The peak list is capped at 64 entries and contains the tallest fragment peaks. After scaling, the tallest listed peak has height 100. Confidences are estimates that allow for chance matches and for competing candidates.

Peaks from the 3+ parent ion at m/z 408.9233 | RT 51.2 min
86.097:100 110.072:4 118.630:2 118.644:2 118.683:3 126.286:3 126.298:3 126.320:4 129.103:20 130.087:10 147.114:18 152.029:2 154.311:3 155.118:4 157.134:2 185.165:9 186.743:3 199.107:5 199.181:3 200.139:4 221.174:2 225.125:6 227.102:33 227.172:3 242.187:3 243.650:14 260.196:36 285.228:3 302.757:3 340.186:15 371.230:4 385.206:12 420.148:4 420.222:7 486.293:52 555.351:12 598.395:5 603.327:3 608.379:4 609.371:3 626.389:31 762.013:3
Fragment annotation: 147.114 y1 +K, 260.196 y2 +L, 486.293 y4 +PE, 243.650 y4++, 371.230 y7++ +AAI, 242.187 b2 +KL, 555.351 b5 +LEA, 626.389 b6 +A, 129.103 y1-H2O, 130.087 y1-NH3, 608.379 b6-H2O, 598.395 a6, 199.107 int PE-CO, 227.102 int PE, 340.186 int IPE, 385.206 int LEAA, 86.097 immonium L/I
Peptide: KLLEAAIPELK (confident, 99%)
Modified residues: none; Calculated monoisotopic mass: 1223.7489 Da; Bond coverage: 7 of 10; Observed mass: 1223.748 Da; Residues the ladder does not order: K1-L2, L3-E4, P8-E9

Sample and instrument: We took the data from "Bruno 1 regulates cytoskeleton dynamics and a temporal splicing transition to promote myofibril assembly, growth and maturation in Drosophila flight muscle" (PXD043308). Species of origin: Drosophila melanogaster. Conditions of this sample: material: flight muscle. Proteins were cut into peptides with trypsin. Instrument and fragmentation method: Q Exactive HF, HCD.